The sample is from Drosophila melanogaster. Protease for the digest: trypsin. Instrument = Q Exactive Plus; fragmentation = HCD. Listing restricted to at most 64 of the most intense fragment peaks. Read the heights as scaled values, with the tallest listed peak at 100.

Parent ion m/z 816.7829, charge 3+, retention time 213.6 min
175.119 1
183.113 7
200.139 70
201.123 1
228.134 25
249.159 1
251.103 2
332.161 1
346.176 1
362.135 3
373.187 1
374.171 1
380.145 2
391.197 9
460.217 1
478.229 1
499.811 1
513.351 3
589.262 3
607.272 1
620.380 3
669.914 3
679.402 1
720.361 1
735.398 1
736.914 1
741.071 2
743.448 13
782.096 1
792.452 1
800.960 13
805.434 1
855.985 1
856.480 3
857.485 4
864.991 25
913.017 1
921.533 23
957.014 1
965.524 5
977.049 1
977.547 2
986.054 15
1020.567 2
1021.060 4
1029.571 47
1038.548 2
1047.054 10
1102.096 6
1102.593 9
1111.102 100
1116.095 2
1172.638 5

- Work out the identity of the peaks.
  183.113 → int(LS-H2O)
200.139 → a2
201.123 → int(LS)
228.134 → b2
251.103 → int(YS)
362.135 → int(YSE-H2O)
373.187 → b3-H2O
374.171 → b3-NH3
380.145 → int(YSE)
391.197 → b3
460.217 → b4-H2O
478.229 → b4
499.811 → y8(2+)
513.351 → y4
589.262 → b5-H2O
607.272 → b5
620.380 → y10(2+)
669.914 → y11(2+)
720.361 → b6
741.071 → y18(3+)
743.448 → y12(2+)
792.452 → y13-NH3(2+)
800.960 → y13(2+)
855.985 → y14-H2O(2+)
856.480 → y14-NH3(2+)
864.991 → y14(2+)
913.017 → y15-NH3(2+)
921.533 → y15(2+)
977.049 → y16-H2O(2+)
977.547 → y16-NH3(2+)
986.054 → y16(2+)
1020.567 → y17-H2O(2+)
1021.060 → y17-NH3(2+)
1029.571 → y17(2+)
1102.096 → y18-H2O(2+)
1102.593 → y18-NH3(2+)
1111.102 → y18(2+)

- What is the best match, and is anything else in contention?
  1. NIYSELQDFVQLSLREPLRK (very strong)